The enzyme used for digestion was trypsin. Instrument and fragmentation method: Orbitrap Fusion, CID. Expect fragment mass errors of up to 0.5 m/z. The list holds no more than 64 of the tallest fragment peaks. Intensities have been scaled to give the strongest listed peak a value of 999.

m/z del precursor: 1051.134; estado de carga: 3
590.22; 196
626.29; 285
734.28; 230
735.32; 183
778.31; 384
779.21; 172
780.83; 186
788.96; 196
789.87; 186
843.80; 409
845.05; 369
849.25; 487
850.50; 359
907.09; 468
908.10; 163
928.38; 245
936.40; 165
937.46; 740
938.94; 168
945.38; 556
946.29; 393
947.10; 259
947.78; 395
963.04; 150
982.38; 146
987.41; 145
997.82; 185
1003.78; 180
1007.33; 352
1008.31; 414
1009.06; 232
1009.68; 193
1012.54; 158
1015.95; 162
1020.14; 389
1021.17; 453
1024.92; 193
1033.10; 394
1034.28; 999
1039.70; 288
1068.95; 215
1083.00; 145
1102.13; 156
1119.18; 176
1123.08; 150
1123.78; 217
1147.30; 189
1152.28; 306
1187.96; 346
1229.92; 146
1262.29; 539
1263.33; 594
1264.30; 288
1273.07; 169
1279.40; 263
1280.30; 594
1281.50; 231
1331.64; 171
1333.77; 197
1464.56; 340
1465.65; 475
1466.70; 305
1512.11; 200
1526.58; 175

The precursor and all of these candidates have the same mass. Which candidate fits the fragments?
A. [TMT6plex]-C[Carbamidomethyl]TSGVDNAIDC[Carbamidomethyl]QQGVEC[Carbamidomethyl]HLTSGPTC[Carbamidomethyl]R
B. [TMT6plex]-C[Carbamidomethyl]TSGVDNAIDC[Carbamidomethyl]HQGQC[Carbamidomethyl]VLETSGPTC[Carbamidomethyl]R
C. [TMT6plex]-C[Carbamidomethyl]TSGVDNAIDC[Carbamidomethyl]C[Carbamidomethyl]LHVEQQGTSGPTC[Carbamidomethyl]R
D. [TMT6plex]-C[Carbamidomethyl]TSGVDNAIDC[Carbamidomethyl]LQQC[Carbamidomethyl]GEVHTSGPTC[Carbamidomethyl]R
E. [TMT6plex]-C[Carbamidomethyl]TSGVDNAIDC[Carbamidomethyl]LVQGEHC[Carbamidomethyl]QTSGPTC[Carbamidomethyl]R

[TMT6plex]-C[Carbamidomethyl]TSGVDNAIDC[Carbamidomethyl]HQGQC[Carbamidomethyl]VLETSGPTC[Carbamidomethyl]R (B).

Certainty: 99%
Marked peaks: 590.22 is y5; 734.28 is b5; 778.31 is y7; 779.21 is y7 isotope; 849.25 is b6; 907.09 is y8; 908.10 is y8 isotope; 945.38 is y16++; 1020.14 is y9; 1034.28 is b8; 1119.18 is y10; 1123.08 is b18++; 1147.30 is b9; 1152.28 is y20++; 1187.96 is b19++; 1262.29 is b10; 1279.40 is y11; 1464.56 is y13